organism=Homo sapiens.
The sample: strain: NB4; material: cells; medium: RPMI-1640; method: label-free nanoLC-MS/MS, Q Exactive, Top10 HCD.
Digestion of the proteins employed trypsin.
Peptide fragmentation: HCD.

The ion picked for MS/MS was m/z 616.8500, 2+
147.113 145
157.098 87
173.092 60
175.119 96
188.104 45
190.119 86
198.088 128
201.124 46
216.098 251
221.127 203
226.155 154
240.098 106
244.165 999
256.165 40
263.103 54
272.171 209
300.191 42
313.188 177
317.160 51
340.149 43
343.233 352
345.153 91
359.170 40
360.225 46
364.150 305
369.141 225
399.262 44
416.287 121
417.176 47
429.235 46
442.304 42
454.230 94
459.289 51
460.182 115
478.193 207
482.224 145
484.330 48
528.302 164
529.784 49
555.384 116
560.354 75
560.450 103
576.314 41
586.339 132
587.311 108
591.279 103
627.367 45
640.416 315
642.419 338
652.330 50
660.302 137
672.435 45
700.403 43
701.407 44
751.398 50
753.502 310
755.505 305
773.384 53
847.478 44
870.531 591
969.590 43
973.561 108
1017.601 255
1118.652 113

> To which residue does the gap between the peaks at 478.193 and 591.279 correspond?
Gap: 113.086 | Match: leucine or isoleucine (L/I) | Residue mass: 113.084

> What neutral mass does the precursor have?
1231.685 Da, found by subtracting 1.00728 from the m/z and multiplying the difference by 2.

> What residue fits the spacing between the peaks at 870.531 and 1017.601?
Measured gap 147.070 versus residue mass 147.068: a match to phenylalanine (F).

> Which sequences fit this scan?
[+43.0058]-ATFDISLVVPK [0.99]

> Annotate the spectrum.
147.113 (y1) | 244.165 (y2) | 343.233 (y3) | 442.304 (y4) | 555.384 (y5) | 642.419 (y6) | 755.505 (y7) | 870.531 (y8) | 1017.601 (y9) | 1118.652 (y10) | 216.098 (b2) | 478.193 (b4) | 591.279 (b5) | 226.155 (y2-H2O) | 198.088 (b2-H2O) | 345.153 (b3-H2O) | 460.182 (b4-H2O) | 660.302 (b6-H2O) | 773.384 (b7-H2O) | 188.104 (a2) | 201.124 (internal-IS) | 263.103 (internal-FD) | 300.191 (internal-SLV) | 364.150 (internal-TFD) | 399.262 (internal-SLVV) | 429.235 (internal-DISL)

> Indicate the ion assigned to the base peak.
The signal at m/z 244.165 is annotated y2: the last 2 residues (PK), charge 1+.